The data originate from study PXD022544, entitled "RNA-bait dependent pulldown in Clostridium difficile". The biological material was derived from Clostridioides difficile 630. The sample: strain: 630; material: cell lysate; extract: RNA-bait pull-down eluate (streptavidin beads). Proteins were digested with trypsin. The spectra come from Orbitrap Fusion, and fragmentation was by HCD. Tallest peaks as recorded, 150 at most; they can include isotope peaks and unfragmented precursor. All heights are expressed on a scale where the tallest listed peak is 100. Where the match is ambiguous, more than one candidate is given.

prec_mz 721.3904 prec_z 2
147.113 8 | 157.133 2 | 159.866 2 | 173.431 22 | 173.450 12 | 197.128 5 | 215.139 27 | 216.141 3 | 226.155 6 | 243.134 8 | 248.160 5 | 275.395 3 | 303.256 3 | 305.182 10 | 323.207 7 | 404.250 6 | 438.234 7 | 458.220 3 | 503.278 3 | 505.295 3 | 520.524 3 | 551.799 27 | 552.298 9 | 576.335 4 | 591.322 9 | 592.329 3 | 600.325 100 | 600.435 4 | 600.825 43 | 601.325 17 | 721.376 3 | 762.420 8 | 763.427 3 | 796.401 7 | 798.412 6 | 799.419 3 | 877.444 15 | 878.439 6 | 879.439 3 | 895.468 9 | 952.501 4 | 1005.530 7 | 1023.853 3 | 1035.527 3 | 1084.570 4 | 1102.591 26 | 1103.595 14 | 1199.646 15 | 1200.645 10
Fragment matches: y1 +K = 147.113, y2 +T = 248.160, y3 +G = 305.182, y4 +V = 404.250, y5 +T = 505.295, y6 +A = 576.335, y7 +W = 762.420, y8 +D = 877.444, y9 +K = 1005.530, y10 +P = 1102.591, y10 2+ = 551.799, y11 +P = 1199.646, y11 2+ = 600.325, b2 +EL = 243.134, y10-H2O = 1084.570, y11-H2O 2+ = 591.322, a2 = 215.139, PK internal = 226.155, PPK internal = 323.207, PPKD internal = 438.234, a2 isotope = 216.141, y10 2+ isotope = 552.298, y11 2+ isotope = 600.825, y11 2+ 2nd isotope = 601.325, y7 isotope = 763.427, y10 isotope = 1103.595, y11 isotope = 1200.645
Best hit: ELPPKDWATVGTK [0.99]
Mods: none | Molecular formula: C66H104N16O20 | Monoisotopic mass: 1440.7613 Da | Precursor error: +3.4 ppm | Matched intensity: 78% | Taxon: Clostridioides difficile | Observed mass: 1440.766 Da